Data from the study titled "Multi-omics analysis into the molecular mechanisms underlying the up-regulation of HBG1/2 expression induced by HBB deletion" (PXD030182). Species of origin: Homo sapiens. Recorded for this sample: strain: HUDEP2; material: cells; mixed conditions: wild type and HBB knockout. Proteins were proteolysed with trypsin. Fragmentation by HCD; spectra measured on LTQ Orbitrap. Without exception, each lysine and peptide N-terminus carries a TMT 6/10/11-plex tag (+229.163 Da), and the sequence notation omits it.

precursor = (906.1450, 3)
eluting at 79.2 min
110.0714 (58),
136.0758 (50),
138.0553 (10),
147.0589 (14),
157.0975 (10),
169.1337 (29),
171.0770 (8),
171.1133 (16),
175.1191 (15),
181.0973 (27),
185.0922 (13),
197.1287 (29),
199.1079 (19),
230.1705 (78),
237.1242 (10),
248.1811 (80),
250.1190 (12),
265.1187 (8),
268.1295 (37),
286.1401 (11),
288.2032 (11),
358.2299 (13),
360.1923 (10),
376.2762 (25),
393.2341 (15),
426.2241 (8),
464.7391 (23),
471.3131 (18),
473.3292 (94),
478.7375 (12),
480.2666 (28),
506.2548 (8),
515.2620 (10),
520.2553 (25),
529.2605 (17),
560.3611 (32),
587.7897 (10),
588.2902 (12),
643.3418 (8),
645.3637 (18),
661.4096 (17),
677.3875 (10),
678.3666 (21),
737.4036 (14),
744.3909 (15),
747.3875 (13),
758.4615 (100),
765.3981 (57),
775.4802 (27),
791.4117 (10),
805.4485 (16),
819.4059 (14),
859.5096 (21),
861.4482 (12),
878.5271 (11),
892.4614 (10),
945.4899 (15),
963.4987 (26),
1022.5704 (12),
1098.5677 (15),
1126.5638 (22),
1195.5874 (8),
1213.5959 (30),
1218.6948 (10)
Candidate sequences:
1. YSPTSPTYSPTSPVYTPTSPK | 0.99
Modifications: only the fixed ones | Chemical formula: C119[13C]8H192N24[15N]2O39 | Calculated mass: 2715.4049 Da | Precursor mass error: +3.0 ppm | Cleavages seen: 15 of 20 | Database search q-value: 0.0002 | Taxon: Homo sapiens | Precursor neutral mass: 2715.413 Da
Annotation: 376.28 = y1, 473.33 = y2, 560.36 = y3, 661.41 = y4, 758.46 = y5, 859.51 = y6, 1022.57 = y7, 1218.69 = y9, 393.23 = b1, 480.27 = b2, 678.37 = b4, 765.40 = b5, 963.50 = b7, 1126.56 = b8, 1213.60 = b9, 747.39 = b5-H2O, 945.49 = b7-H2O, 1195.59 = b9-H2O, 737.40 = a5, 1098.57 = a8, 157.10 = internal-SP-CO, 169.13 = internal-PV-CO, 171.11 = internal-PT-CO, 181.10 = internal-PT-H2O, 185.09 = internal-SP, 197.13 = internal-PV, 199.11 = internal-PT, 237.12 = internal-TY-CO, 265.12 = internal-TY, 268.13 = internal-SPT-H2O, 286.14 = internal-SPT, 360.19 = internal-PVY, 136.08 = imm Y, 230.17 = intact tag